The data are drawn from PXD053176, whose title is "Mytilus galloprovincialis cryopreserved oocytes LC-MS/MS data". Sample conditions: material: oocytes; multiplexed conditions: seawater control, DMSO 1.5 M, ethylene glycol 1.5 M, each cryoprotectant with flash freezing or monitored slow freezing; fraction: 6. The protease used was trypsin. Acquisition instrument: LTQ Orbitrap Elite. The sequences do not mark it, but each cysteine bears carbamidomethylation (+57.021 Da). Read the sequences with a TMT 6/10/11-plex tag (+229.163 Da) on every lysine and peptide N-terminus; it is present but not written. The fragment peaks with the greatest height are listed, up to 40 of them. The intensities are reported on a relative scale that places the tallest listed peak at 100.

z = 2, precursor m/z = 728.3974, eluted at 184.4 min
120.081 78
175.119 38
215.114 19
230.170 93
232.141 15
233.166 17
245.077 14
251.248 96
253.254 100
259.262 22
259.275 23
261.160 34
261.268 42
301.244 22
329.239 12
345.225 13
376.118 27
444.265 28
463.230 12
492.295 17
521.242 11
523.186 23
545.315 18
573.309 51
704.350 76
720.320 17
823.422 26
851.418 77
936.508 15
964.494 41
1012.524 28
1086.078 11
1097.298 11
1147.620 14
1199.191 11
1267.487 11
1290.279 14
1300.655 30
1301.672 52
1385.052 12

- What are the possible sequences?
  {"VDEMFLFLGR": "secure"}

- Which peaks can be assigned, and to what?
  [(175.119, "y1"), (232.141, "y2"), (345.225, "y3"), (492.295, "y4"), (1012.524, "y8"), (329.239, "b1"), (444.265, "b2"), (573.309, "b3"), (704.350, "b4"), (851.418, "b5"), (964.494, "b6"), (215.114, "y2-NH3"), (301.244, "a1"), (545.315, "a3"), (823.422, "a5"), (936.508, "a6"), (233.166, "int(FL-CO)"), (245.077, "int(DE)"), (261.160, "int(FL)"), (376.118, "int(DEM)"), (521.242, "int(EMFL)"), (523.186, "int(DEMF)"), (120.081, "Imm-F"), (230.170, "intact tag")]

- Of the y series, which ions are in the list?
  y1, y2, y3, y4 and y8.

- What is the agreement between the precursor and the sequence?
  Expected m/z 728.3970; deviation +0.5 ppm.

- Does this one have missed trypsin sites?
  No missed sites.

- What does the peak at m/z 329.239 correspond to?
  It is b1 at m/z 329.239: the first residue (V), charge 1+.